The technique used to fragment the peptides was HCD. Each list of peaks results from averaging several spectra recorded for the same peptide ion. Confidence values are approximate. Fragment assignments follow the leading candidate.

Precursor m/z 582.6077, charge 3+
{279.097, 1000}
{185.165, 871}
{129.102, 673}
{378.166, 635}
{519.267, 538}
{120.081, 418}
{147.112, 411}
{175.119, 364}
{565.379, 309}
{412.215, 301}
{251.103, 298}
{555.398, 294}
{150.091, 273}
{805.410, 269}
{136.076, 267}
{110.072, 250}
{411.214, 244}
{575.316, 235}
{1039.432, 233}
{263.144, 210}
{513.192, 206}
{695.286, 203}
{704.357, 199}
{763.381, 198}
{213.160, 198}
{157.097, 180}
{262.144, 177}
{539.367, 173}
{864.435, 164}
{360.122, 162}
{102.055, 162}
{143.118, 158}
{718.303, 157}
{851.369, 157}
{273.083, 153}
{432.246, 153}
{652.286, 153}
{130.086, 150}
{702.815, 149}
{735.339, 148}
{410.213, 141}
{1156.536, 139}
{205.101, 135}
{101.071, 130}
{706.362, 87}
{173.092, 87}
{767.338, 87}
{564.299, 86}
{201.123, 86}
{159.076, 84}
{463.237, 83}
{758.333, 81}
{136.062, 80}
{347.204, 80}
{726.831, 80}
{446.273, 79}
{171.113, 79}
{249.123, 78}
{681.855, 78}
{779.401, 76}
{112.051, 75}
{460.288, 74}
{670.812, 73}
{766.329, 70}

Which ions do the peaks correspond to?
- Imm-E, 102.055
- y1-H2O, 129.102
- y1-NH3, 130.086
- Imm-Y, 136.076
- y1, 147.112
- a2, 185.165
- y2-NH3, 201.123
- b2, 213.160
- y4, 463.237
- y11++, 652.286
- y12-CH4SO++, 670.812
- y12++, 702.815
- y6, 706.362
- b6-H2O, 735.339
- y13-H2O++, 758.333
- y7, 763.381
- y13++, 767.338
- y8, 864.435
- y10, 1156.536

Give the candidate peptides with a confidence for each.
1) VIETM[Oxidation]YETGKDMNAK (99%)

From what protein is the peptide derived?
L-serine dehydratase 1 (sdaA, P16095), residues 424 to 438 (not unique: other genes encoding it, 1).